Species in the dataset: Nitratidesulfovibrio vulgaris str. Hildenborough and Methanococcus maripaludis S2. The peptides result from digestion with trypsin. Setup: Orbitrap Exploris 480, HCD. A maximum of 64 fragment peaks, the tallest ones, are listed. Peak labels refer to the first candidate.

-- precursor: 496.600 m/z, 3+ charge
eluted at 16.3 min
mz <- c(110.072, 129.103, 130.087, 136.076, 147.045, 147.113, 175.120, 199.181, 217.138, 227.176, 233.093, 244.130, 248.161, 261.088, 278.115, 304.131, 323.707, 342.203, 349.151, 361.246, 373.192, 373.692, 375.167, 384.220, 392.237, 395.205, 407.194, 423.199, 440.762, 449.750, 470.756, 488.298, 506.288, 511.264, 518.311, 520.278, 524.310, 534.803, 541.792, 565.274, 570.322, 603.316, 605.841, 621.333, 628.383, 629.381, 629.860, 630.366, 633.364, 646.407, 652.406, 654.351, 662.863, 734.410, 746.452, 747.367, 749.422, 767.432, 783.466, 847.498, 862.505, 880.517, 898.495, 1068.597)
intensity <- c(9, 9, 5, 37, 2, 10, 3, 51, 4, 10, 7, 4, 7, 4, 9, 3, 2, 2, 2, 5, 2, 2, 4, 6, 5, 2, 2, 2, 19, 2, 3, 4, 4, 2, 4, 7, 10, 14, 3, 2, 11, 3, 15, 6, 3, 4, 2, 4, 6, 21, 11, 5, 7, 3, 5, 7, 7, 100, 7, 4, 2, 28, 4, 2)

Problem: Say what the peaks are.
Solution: y1 at 147.113, y5 at 646.407, y5²⁺ at 323.707, y6 at 783.466, y6²⁺ at 392.237, y7 at 898.495, y7²⁺ at 449.750, y8²⁺ at 506.288, y9 at 1068.597, y9²⁺ at 534.803, y10²⁺ at 570.322, y11²⁺ at 605.841, y12²⁺ at 662.863, b2 at 278.115, b3 at 349.151, y1-H2O at 129.103, y1-NH3 at 130.087, y5-NH3 at 629.381, y12-NH3²⁺ at 654.351, b2-NH3 at 261.088, int. GLDH at 423.199, imm(H) at 110.072, imm(Y) at 136.076

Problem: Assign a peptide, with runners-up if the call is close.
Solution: YNAAGLDHPVFRK (near certain, 99%)
Looks chimeric with: LIDKYLTK (2+), giving b2 at 227.176, y2 at 248.161, b3 at 342.203, y3 at 361.246, y4 at 524.310, b5 at 633.364, y5 at 652.406, b6 at 746.452, y6 at 767.432, b7 at 847.498, y7 at 880.517